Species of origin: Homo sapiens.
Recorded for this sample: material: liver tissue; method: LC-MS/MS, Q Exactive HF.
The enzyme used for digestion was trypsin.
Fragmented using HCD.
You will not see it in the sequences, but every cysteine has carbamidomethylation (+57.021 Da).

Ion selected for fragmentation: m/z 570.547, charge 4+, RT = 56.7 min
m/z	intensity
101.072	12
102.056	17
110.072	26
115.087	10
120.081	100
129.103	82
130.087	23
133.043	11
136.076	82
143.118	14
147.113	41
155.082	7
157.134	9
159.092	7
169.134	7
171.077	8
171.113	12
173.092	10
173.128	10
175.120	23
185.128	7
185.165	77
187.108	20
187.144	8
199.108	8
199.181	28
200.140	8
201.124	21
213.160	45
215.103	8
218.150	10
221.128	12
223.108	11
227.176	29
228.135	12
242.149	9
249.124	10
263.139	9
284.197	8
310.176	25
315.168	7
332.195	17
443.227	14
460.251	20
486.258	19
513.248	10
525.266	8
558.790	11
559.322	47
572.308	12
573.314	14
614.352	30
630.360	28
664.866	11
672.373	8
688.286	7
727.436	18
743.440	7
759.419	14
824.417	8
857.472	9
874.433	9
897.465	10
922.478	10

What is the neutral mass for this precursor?
By the relation M = (m/z − 1.00728) × 4, M is 2278.159 Da.

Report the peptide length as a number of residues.
21 residues.

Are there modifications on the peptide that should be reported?
No, nothing to report.

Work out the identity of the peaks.
147.113: y1 +K
218.150: y2 +A
332.195: y3 +N
460.251: y4 +Q
559.322: y5 +V
630.360: y6 +A
743.440: y7 +L
874.433: y16++
213.160: b2 +VI
284.197: b3 +A
129.103: y1-H2O
130.087: y1-NH3
200.140: y2-H2O
201.124: y2-NH3
315.168: y3-NH3
443.227: y4-NH3
185.165: a2
486.258: internal-EKEV
101.072: imm. Q
102.056: imm. E
120.081: imm. F
133.043: imm. C(cam)

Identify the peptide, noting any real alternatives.
VIATFTCSGEKEVNLAVQNAK, probability 99%

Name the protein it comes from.
4-trimethylaminobutyraldehyde dehydrogenase (ALDH9A1, P49189), residues 39 to 59.

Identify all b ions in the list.
b2 and b3.